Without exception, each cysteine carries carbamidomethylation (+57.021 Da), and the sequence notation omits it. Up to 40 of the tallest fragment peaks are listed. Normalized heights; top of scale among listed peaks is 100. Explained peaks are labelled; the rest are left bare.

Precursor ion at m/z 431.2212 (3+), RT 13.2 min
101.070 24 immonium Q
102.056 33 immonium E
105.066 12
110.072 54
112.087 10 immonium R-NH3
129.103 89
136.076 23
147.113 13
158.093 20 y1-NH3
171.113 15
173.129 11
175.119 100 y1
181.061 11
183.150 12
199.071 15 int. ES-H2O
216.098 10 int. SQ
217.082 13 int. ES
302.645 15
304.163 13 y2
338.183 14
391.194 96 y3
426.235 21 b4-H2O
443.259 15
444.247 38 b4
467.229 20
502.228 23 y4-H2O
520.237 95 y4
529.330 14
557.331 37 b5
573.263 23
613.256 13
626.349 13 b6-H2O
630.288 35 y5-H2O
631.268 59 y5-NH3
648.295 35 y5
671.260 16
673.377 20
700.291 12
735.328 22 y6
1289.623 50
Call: KVESLSQESER
How sure: 99%
Formula: C52H90N16O22
Precursor error: +0.2 ppm
Matched intensity: 61%
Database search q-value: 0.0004
Protein match: Charged multivesicular body protein 7 (Chmp7, Q8R1T1)
Protein positions: 254-264
Neutral mass: 1290.642 Da

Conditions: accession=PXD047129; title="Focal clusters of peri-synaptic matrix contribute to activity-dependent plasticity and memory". The origin of the sample is Mus musculus. Enzymatic digestion was performed using trypsin. Measured on Q Exactive HF.